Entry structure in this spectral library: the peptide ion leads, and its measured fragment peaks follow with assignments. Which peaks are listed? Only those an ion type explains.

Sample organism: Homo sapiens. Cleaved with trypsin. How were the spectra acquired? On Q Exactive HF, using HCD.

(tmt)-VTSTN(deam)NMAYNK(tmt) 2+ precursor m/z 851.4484
	136.076	3 immonium Y
	230.077	3 int N(deam)N
	230.170	100 whole tag
	246.091	2 int NM
	301.244	22 a1
	329.238	26 b1
	376.276	14 y1
	402.292	2 a2
	430.287	10 b2
	473.292	3 y2-NH3
	489.323	4 a3
	490.318	16 y2
	499.308	3 b3-H2O
	517.319	9 b3
	590.372	3 a4
	600.354	2 b4-H2O
	618.366	6 b4
	653.382	13 y3
	724.419	8 y4
	733.392	26 b5
	842.934	2 p-NH3²⁺
	847.436	10 b6
	855.459	7 y5
	952.474	3 y6-NH3
	969.502	17 y6
	978.476	5 b7
	1021.516	4 a8
	1049.513	5 b8
	1084.530	6 y7
	1212.580	2 b9
	1272.613	2 y9
	1373.658	6 y10
Estimated probability: 99%